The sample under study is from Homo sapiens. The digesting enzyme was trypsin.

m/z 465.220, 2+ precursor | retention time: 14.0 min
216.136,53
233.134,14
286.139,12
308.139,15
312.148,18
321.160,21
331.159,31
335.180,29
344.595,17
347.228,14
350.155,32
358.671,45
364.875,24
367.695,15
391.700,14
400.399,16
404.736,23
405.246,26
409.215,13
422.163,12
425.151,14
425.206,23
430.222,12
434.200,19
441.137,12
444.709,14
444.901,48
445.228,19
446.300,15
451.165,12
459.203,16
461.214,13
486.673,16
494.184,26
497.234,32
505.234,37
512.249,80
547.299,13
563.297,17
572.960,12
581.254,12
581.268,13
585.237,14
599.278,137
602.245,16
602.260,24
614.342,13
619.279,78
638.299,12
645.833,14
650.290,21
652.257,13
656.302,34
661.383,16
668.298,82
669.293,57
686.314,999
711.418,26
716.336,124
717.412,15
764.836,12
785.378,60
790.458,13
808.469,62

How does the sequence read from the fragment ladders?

The neutral mass calculated from the precursor m/z 465.220 and charge 2+ is 928.425 Da.

We read the y series from the C-terminus, starting from water plus a proton (19.018):
y? 425.206: +406.188 = a stretch of undetermined residues
y? 512.249: +87.043 = S
y? 599.278: +87.029 = S
y? 686.314: +87.036 = S
y? 785.378: +99.064 = V
Delta mass, final y ion to intact peptide (MH+): 144.05 = S with the terminal +57.02

The b-ion series, read from the N-terminus, with a start of 1.007 (one proton):
b? 331.159: +330.152 = a stretch of undetermined residues
b? 505.234: +174.075 = a gap consistent with S + S
How far from the last b ion to MH+ minus water? 406.19 = a stretch of undetermined residues

Partial sequence: (cam)-SVSSS(406.188 Da).

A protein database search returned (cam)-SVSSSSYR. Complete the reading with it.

SYR weighs 406.196, for the gap of 406.188.
The whole peptide comes to 928.425 Da, against 928.425 measured.

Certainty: 0.85
Assigned peaks: 216.14: a2 | 321.16: y2-NH3 | 331.16: b3 | 425.21: y3 | 505.23: b5 | 512.25: y4 | 581.27: y5-H2O | 599.28: y5 | 668.30: y6-H2O | 669.29: y6-NH3 | 686.31: y6 | 785.38: y7